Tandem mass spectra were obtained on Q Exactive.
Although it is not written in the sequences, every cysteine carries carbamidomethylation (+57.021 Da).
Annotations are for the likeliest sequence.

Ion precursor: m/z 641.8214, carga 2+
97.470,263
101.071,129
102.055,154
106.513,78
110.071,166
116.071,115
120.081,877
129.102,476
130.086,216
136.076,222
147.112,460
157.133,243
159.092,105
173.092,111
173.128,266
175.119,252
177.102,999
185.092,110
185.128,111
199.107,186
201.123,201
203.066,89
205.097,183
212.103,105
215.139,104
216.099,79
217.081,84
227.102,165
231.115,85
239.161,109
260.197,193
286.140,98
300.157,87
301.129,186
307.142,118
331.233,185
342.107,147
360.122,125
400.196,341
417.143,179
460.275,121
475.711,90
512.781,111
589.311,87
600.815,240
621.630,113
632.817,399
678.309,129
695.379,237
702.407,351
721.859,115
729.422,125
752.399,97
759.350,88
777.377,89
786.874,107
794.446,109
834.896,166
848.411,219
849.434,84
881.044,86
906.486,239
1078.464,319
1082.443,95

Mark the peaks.
147.11 is y1, 260.20 is y2, 331.23 is y3, 460.28 is y4, 589.31 is y5, 702.41 is y6, 906.49 is y8, 129.10 is y1-H2O, 130.09 is y1-NH3, 212.10 is b2-H2O, 360.12 is b3-NH3, 417.14 is b4-NH3, 101.07 is a1, 632.82 is precursor-H2O^2, 102.06 is imm. E, 120.08 is imm. F

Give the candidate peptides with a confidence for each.
QTM(ox)GFLEEALK
Confidence in the match: 99%

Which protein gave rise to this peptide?
Exocyst complex component 8 (EXOC8, Q8IYI6), residues 623 to 633.